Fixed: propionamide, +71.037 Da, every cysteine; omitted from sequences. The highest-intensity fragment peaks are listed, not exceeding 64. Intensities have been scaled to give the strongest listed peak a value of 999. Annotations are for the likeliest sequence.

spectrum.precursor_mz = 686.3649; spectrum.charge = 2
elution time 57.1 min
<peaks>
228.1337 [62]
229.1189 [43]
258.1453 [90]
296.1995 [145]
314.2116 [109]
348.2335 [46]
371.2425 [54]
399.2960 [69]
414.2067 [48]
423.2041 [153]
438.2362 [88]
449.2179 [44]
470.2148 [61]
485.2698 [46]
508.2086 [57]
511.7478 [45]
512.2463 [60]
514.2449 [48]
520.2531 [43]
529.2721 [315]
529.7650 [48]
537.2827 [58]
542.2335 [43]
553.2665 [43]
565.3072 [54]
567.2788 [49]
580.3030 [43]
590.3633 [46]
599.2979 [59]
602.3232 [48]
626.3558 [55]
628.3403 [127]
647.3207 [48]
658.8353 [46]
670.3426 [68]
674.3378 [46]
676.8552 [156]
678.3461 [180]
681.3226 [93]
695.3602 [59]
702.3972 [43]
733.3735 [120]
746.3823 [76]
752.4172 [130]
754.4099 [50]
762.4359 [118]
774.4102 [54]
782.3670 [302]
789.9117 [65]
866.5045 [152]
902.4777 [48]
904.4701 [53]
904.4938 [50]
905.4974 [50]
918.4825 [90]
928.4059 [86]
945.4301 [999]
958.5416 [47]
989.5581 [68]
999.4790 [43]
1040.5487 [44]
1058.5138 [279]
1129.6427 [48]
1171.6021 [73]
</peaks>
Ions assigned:
258.1453,y3-NH3
296.1995,b3-H2O
314.2116,b3
508.2086,TNYE internal
529.7650,y9^2
567.2788,y5
590.3633,b5
681.3226,y6
782.3670,y7
928.4059,y8-NH3
945.4301,y8
1058.5138,y9
1171.6021,y10
Assignment: ISLIYTNYEAGK 99%
Modifications: none; Chemical formula: C63H98N14O20; Calculated monoisotopic mass: 1370.7082 Da; Error: +5.1 ppm; Taxon: Homo sapiens; Precursor neutral mass: 1370.715 Da; Residues the ladder does not order: I1-S2, Y8-K12

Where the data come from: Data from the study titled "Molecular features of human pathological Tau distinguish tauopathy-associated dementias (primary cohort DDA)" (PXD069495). Sample organism: Homo sapiens. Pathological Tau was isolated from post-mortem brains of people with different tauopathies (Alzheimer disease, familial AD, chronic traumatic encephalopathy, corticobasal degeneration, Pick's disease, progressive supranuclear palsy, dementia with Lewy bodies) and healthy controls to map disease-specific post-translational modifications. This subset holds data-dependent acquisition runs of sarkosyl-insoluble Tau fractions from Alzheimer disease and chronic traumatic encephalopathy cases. Conditions of this sample: material: cerebral cortex; clinical group: Alzheimer disease; extract: sarkosyl-insoluble fraction. The proteins had been digested by trypsin. For these measurements the instrument was timsTOF Pro.